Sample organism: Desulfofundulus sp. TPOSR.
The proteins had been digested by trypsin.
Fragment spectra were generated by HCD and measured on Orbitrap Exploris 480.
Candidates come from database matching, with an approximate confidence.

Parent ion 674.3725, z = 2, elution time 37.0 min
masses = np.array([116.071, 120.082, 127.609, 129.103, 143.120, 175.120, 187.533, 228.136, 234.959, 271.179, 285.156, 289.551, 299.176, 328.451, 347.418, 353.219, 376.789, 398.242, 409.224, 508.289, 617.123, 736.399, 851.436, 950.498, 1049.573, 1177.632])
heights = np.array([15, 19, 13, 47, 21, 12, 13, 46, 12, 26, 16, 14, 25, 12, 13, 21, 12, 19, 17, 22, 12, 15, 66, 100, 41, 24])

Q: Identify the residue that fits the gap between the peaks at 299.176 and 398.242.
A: The gap comes to 99.066. The residue that fits is valine (V), residue mass 99.068.

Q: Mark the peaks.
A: 175.120 y1, 409.224 y3, 508.289 y4, 736.399 y6, 851.436 y7, 950.498 y8, 1049.573 y9, 1177.632 y11, 228.136 b3, 299.176 b4, 398.242 b5, 143.120 a2, 271.179 a4

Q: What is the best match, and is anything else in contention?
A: GLGAVVDEVVAYR
Conf.: 0.99
Not ruled out: none

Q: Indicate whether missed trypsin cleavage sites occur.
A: Zero missed sites.